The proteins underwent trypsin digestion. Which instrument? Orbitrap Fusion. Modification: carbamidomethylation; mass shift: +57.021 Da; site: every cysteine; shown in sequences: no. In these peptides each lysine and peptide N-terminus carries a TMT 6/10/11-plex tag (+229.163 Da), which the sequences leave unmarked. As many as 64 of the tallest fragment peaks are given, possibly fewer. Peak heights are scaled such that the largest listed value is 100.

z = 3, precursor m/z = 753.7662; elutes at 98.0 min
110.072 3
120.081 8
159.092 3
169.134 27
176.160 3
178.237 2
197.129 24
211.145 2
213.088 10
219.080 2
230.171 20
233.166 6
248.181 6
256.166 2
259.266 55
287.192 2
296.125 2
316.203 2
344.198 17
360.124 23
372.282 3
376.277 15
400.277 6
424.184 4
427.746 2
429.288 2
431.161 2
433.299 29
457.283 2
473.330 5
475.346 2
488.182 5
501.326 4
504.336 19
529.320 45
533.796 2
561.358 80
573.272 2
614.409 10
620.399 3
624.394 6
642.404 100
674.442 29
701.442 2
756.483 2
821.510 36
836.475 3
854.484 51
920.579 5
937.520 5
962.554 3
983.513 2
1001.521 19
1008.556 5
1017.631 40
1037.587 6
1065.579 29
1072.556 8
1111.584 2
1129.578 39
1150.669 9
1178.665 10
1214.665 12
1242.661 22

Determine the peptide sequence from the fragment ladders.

With m/z 753.7662 and charge 3+, the precursor has a neutral mass of 2258.277 Da.

y series, read from the C-terminus, beginning at water plus a proton (19.018):
y1 376.277: +357.259 = K(+229.16)
y2 433.299: +57.022 = G
y3 504.336: +71.037 = A
y4 561.358: +57.022 = G
y5 674.442: +113.084 = L/I
y6 821.510: +147.068 = F
y7 920.579: +99.069 = V
y8 1017.631: +97.052 = P
From: last y ion; to: whole peptide (MH+); difference: 1241.65 = an unresolved gap

Start at 1.007 (a proton) and follow the b series from the N-terminus:
b1 287.192: +286.185 = G with the terminal +229.16
b2 400.277: +113.085 = L/I
b3 529.320: +129.043 = E
b4 642.404: +113.084 = L/I
b6 854.484: +212.080 = maybe D + P; order not shown
b7 1001.521: +147.037 = M(+15.99)
b8 1072.556: +71.035 = A
b9 1129.578: +57.022 = G
b10 1242.661: +113.083 = L/I

Reading, N- to C-terminus: GLEL<gap 212.080>M[+15.9949]AGLPVFLGAGK (unresolved stretches are given as masses). L is written for L/I.

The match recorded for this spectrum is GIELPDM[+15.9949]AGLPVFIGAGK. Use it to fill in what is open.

212.080: PD, 212.080 by calculation
Its calculated mass is 2258.275 Da, and the precursor gives 2258.277.

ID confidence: high
Marked peaks: 120.081 imm. F, 169.134 int(PV-CO), 197.129 int(PV), 211.145 int(LP), 213.088 int(PD), 219.080 int(M[+15.9949]A), 230.171 tag ion, 287.192 b1, 344.198 int(PVF), 360.124 int(PDM[+15.9949]), 372.282 a2, 376.277 y1, 400.277 b2, 431.161 int(PDM[+15.9949]A), 433.299 y2, 457.283 int(LPVF), 488.182 int(PDM[+15.9949]AG), 501.326 a3, 504.336 y3, 529.320 b3, 561.358 y4, 614.409 a4, 624.394 b4-H2O, 642.404 b4, 674.442 y5, 821.510 y6, 836.475 b6-H2O, 854.484 b6, 920.579 y7, 937.520 b7-CH4SO, 983.513 b7-H2O, 1001.521 b7, 1008.556 b8-CH4SO, 1017.631 y8, 1065.579 b9-CH4SO, 1072.556 b8, 1129.578 b9, 1178.665 b10-CH4SO, 1214.665 a10, 1242.661 b10